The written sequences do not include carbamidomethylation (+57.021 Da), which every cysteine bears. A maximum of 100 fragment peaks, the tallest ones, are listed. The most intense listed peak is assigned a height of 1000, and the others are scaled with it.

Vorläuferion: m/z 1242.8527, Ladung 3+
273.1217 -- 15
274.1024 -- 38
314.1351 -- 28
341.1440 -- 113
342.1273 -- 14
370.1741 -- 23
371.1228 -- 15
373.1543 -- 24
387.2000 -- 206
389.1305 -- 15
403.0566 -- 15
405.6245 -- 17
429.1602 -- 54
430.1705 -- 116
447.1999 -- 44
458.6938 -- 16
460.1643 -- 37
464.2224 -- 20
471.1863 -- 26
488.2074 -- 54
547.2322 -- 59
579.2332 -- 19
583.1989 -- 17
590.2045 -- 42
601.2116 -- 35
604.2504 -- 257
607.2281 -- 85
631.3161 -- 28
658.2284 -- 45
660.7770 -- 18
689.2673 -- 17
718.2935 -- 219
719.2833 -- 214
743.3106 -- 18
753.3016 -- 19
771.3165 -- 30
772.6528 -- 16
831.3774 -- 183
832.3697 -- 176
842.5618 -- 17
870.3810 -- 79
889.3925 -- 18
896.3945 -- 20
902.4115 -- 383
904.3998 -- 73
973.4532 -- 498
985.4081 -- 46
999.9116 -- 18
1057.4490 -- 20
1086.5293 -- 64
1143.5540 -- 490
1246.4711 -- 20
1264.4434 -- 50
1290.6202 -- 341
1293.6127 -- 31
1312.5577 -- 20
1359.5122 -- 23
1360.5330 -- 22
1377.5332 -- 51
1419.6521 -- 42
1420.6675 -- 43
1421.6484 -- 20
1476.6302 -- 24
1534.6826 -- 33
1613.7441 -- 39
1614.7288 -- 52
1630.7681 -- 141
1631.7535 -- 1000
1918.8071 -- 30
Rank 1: QFNGCPDTDGDGIVDASDACPN[+0.9840]EFGLAALNGCPDR
Confidence: 95%
Could also be: n/a
Modifications: deamidation on N22
Molecular formula: C152H228N44O60S3
Theoretical neutral mass: 3725.5305 Da
Precursor mass error: +1.6 ppm
Cleavages seen: 19 of 34
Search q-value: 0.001
Protein: Thrombospondin type 3 repeat-containing protein (SAMN05444388_109118, A0A1M5S404)
Taxon: Flavobacterium johnsoniae
Measured neutral mass: 3725.536 Da
Order not fixed by the main ion series: Q1-G4, P6-G12, D15-A19, P33-R35
Peak identities:
- 273.1217: y2-NH3
- 274.1024: internal-TDG
- 314.1351: internal-PDT
- 342.1273: internal-PN[+0.9840]E
- 370.1741: y3-NH3
- 373.1543: b3-NH3
- 387.2000: y3
- 389.1305: internal-DTDG
- 429.1602: internal-PDTD
- 430.1705: b4-NH3
- 447.1999: b4
- 547.2322: y4
- 579.2332: a5
- 590.2045: b5-NH3
- 601.2116: internal-PDTDGD
- 604.2504: y5
- 607.2281: b5
- 718.2935: y6
- 831.3774: y7
- 896.3945: y16²⁺
- 902.4115: y8
- 973.4532: y9
- 1086.5293: y10
- 1143.5540: y11
- 1264.4434: b12
- 1290.6202: y12
- 1359.5122: b13-H2O
- 1360.5330: b13-NH3
- 1377.5332: b13
- 1419.6521: y13
- 1420.6675: y13+i
- 1476.6302: b14
- 1534.6826: y14
- 1613.7441: y15-H2O
- 1614.7288: y15-NH3
- 1631.7535: y15

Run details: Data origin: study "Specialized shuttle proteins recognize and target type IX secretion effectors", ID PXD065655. Derived from Flavobacterium johnsoniae. Sample conditions: strain: CJ1827 (streptomycin-resistant derivative of ATCC 17061); material: cell lysate; medium: Casitone Yeast Extract (CYE); extract: anti-GFP co-immunoprecipitation after DSSO cross-linking. Cleavage enzyme: trypsin. Spectra from Q Exactive Plus. The peak lists were processed by MaxQuant, which moves fragments of known charge to their 1+ m/z.